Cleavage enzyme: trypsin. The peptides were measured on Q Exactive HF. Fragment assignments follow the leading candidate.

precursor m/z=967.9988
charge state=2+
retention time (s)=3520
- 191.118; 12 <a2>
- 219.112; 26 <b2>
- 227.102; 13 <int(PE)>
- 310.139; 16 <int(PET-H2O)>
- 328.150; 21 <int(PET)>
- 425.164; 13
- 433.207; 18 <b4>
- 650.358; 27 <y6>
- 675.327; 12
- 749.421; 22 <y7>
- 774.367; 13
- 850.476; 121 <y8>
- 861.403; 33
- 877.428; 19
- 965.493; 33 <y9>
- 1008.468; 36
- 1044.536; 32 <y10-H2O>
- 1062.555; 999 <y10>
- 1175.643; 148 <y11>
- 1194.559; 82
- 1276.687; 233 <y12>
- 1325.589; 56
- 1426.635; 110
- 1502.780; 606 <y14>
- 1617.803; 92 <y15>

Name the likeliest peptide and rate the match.
FAVDPETLPDTVFASIGR [high]

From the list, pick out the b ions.
b2 and b4.